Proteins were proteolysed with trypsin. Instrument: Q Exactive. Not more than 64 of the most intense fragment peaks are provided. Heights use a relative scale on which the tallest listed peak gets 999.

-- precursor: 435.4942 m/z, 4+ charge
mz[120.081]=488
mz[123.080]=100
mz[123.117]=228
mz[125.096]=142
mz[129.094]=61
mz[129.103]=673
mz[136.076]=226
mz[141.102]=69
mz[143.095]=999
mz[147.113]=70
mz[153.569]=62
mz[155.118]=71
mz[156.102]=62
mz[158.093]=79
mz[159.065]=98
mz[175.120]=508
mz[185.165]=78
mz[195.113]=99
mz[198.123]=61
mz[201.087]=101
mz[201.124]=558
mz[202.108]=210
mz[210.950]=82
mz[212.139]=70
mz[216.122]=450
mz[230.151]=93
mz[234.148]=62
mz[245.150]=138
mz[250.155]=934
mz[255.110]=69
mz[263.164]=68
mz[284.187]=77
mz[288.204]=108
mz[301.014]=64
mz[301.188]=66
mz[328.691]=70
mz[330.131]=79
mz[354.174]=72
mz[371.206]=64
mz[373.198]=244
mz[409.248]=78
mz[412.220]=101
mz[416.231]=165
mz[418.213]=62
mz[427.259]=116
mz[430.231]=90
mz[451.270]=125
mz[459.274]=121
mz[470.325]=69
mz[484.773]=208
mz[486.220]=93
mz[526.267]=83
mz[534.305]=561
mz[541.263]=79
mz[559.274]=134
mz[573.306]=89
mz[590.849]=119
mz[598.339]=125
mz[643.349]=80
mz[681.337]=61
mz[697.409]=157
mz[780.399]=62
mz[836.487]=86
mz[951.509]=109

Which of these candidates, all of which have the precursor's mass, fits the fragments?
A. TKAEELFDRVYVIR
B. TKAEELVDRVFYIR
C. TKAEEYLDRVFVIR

Answer: B, TKAEELVDRVFYIR.

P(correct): 99%
Labelled peaks:
120.081,Imm-F
136.076,Imm-Y
158.093,y(1)-17
175.120,y(1)
212.139,b(2)-18
230.151,b(2)
288.204,y(2)
301.188,b(3)
330.131,internal-AEE
371.206,internal-VDR
412.220,b(4)-18
427.259,y(6)^2+
430.231,b(4)
451.270,y(3)
484.773,y(7)^2+
534.305,y(8)^2+
541.263,b(5)-18
559.274,b(5)
590.849,y(9)^2+
598.339,y(4)
697.409,y(5)
836.487,y(6)-17
951.509,y(7)-17